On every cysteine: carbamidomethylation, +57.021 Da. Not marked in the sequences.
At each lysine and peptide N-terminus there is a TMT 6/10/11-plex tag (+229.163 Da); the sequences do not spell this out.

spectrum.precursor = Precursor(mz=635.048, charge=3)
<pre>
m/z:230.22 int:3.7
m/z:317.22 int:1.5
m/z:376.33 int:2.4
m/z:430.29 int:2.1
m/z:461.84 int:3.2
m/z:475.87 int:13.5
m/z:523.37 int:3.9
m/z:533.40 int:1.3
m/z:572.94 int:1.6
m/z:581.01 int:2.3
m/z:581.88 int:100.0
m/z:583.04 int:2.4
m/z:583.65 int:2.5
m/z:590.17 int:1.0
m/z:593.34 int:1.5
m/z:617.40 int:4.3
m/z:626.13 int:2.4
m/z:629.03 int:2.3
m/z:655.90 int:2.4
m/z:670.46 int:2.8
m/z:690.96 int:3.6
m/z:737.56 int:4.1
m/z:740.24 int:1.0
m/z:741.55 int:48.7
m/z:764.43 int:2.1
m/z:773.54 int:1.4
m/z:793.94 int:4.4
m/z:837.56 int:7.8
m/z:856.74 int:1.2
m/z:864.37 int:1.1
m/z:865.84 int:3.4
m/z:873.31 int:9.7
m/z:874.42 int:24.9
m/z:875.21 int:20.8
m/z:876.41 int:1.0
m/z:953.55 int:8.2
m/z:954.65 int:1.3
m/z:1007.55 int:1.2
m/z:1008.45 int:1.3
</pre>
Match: SLYKPDAFFK, probability 0.99
PTMs: only the fixed ones
Elemental formula: C84[13C]12H146N15[15N]3O21
Calculated mass: 1902.1224 Da
Bond coverage: 8 of 9
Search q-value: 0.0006
Residues the ladder does not order: P5-D6
Peak labels:
317.22,b1
376.33,y1
430.29,b2
475.87,b4(2+)
523.37,y2
581.88,b6(2+)
617.40,b7(2+)
629.03,precursor-H2O(3+)
655.90,y7(2+)
670.46,y3
690.96,b8(2+)
737.56,y8(2+)
741.55,y4
764.43,b9(2+)
793.94,y9(2+)
953.55,y6
954.65,y6 isotope

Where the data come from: The sample was prepared from Paratrimastix pyriformis. Digested with trypsin. Acquired on Orbitrap Fusion with CID. Expect fragment mass errors of up to 0.5 m/z.